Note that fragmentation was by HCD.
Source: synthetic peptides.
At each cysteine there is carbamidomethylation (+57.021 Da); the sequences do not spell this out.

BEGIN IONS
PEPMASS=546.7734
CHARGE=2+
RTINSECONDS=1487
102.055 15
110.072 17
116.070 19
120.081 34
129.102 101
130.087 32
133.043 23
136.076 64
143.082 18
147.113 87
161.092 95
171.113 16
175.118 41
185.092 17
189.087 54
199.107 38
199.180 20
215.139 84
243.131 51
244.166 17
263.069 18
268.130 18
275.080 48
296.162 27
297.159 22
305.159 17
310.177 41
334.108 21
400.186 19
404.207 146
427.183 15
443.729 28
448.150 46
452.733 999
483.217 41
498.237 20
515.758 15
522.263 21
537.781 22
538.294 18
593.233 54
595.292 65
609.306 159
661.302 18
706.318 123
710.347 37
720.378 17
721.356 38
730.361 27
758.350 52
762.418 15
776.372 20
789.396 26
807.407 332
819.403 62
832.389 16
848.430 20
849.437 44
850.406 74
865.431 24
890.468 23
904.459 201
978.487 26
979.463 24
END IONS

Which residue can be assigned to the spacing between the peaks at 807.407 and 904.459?
The peaks are 97.052 apart, matching proline (P) with residue mass 97.053.

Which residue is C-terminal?
Lysine, K.

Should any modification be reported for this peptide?
None.

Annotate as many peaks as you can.
147.11  y1+
310.18  y2+
609.31  y5+
305.16  y5++
710.35  y6+
807.41  y7+
404.21  y7++
904.46  y8+
452.73  y8++
189.09  b2+
129.10  y1-H2O+
130.09  y1-NH3+
789.40  y7-H2O+
443.73  y8-H2O++
268.13  b3-H2O+
161.09  a2+
171.11  internal PT-CO
185.09  internal SP
199.11  internal PT
296.16  internal PPT
498.24  internal PTPAM
595.29  internal PPTPAM
661.30  internal PTPAMY
136.08  Imm-Y

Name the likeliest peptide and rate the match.
TSPPTPAMYK, almost certain

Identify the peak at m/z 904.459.
Assignment for m/z 904.459: y8+, i.e. the last 8 residues (PPTPAMYK), charge 1+.

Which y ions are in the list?
y1, y2, y5, y6, y7 and y8.

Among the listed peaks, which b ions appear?
b2.

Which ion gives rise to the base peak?
m/z 452.733 is assigned as y8++, that is, the last 8 residues (PPTPAMYK), charge 2+.